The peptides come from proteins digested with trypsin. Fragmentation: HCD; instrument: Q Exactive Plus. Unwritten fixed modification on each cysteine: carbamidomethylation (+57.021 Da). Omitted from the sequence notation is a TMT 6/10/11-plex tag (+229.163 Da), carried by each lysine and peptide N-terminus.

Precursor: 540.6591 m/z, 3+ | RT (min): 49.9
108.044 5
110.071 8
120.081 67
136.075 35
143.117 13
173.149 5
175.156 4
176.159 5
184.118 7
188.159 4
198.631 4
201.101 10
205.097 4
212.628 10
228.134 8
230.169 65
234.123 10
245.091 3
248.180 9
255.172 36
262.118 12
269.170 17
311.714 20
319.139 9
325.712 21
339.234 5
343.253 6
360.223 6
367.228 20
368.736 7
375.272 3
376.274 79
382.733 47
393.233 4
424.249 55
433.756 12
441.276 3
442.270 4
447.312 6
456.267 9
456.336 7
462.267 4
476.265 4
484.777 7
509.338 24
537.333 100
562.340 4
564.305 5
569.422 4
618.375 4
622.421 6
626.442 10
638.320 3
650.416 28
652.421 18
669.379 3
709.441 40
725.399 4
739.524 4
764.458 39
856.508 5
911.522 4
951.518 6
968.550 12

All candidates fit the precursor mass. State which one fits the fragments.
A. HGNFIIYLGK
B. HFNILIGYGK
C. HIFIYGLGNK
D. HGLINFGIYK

Option D: HGLINFGIYK.

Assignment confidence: confident
Ions assigned:
376.27: y(1)
652.42: y(3)
709.44: y(4)
856.51: y(5)
367.23: b(1)
184.12: b(1) 2+
424.25: b(2)
212.63: b(2) 2+
537.33: b(3)
269.17: b(3) 2+
650.42: b(4)
325.71: b(4) 2+
764.46: b(5)
382.73: b(5) 2+
911.52: b(6)
456.27: b(6) 2+
968.55: b(7)
484.78: b(7) 2+
951.52: b(7)-NH3
476.27: b(7)-NH3 2+
339.23: a(1)
509.34: a(3)
622.42: a(4)
205.10: internal FG
228.13: internal IN
234.12: internal NF-CO
262.12: internal NF
319.14: internal NFG
110.07: Imm-H
120.08: Imm-F
136.08: Imm-Y
230.17: whole tag